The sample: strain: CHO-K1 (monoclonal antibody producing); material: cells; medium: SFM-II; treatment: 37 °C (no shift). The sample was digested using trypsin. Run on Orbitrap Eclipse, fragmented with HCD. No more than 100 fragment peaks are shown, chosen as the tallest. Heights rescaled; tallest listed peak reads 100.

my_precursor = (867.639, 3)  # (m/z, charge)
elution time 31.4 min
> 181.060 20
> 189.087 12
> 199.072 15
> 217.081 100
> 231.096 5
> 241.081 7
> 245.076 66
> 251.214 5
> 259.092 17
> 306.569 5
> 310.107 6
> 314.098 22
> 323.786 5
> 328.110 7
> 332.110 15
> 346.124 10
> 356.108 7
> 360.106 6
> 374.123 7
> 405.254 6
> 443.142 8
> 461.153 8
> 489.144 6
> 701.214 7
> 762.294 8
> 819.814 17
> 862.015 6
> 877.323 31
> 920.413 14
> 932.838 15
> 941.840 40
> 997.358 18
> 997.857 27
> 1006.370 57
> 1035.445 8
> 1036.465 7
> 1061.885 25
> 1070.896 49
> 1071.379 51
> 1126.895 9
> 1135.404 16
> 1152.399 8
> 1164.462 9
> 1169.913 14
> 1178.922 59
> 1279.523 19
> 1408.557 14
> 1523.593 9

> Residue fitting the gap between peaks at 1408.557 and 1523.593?
The match is aspartate (D): gap 115.036, residue mass 115.027.

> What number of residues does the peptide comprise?
21 residues.

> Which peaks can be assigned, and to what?
y7 (920.413), y8 +D (1035.445), y10 +DE (1279.523), y11 +E (1408.557), y12 +D (1523.593), y12²⁺ (762.294), y13²⁺ +D (819.814), y14²⁺ +D (877.323), y15²⁺ +E (941.840), y16²⁺ +E (1006.370), y17²⁺ +E (1070.896), y18²⁺ +E (1135.404), y19²⁺ +S (1178.922), b2 +DE (245.076), b3 +S (332.110), b4 +E (461.153), y15-H2O²⁺ (932.838), y16-H2O²⁺ (997.358), y16-NH3²⁺ (997.857), y17-H2O²⁺ (1061.885), y18-NH3²⁺ (1126.895), y19-H2O²⁺ (1169.913), b3-H2O (314.098), b4-H2O (443.142), b6-H2O (701.214), a2 (217.081), EE-CO internal (231.096), EE-H2O internal (241.081), EE internal (259.092), ESE internal (346.124), EDD internal (360.106), EEDD internal (489.144)

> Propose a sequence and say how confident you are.
DESEEEEDDDEDEDEEEEKEK [almost certain, 99%]

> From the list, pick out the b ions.
b2, b3 and b4.

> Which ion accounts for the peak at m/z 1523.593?
The m/z 1523.593 peak is y12, meaning the last 12 residues (DEDEDEEEEKEK), charge 1+.

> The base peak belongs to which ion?
At m/z 217.081: a2, corresponding to the first 2 residues (DE), charge 1+, minus CO.

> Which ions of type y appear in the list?
y7, y8, y10, y11, y12, y13, y14, y15, y16, y17, y18 and y19.